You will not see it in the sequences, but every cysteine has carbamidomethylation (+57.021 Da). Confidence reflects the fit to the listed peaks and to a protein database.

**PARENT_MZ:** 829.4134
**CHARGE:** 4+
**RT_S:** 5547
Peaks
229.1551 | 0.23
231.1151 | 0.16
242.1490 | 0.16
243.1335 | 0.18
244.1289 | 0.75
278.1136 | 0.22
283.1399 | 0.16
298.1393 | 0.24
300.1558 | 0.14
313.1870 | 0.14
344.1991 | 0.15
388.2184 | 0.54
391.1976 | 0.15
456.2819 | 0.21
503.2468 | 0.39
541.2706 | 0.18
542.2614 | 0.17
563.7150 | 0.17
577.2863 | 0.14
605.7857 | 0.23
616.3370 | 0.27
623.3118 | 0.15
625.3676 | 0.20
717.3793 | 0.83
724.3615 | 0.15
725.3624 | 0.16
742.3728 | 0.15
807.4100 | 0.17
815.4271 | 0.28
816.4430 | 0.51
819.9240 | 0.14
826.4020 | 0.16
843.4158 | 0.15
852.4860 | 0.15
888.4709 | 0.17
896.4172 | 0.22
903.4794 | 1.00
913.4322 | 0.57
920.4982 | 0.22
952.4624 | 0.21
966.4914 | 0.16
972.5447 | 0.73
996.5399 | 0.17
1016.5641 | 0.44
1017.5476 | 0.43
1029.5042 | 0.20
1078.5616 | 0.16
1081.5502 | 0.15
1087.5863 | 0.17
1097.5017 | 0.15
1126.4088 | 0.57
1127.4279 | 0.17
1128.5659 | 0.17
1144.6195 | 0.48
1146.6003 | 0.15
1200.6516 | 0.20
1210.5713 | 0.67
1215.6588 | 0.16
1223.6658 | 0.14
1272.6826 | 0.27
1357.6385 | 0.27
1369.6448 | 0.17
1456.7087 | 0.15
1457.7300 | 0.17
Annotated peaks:
- 388.2184: y4
- 503.2468: y5
- 616.3370: y6
- 717.3793: y7
- 816.4430: y8
- 903.4794: y9
- 1016.5641: y10
- 1144.6195: y12
- 1215.6588: y13
- 1272.6826: y14
- 542.2614: b7
- 742.3728: b9
- 913.4322: b11
- 1210.5713: b14
- 1357.6385: b15
- 1456.7087: b16
- 313.1870: y3-H2O
- 300.1558: y6-NH3++
- 623.3118: b8-H2O
- 724.3615: b9-H2O
- 896.4172: b11-NH3
- 242.1490: internal-AGL
- 243.1335: internal-LE
- 283.1399: internal-NPA
- 298.1393: internal-PAE
Best match: GAGLEGGVTGNPAEFVVNTSNAGAGALSVTIDGPSK [0.90]
Modifications: none
Elemental formula: C141H228N40O52
Calculated mass: 3313.6426 Da
Mass error: -5.5 ppm
Bond coverage: 16 of 35
Protein: Filamin-A (FLNA, P21333)
Observed mass: 3313.624 Da

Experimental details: The biological material was derived from Homo sapiens. Sample conditions: material: lung tissue; clinical group: adjacent non-malignant lung tissue; method: nanoLC-MS/MS, Q Exactive Plus, data-dependent, label-free. Precursors were fragmented using HCD.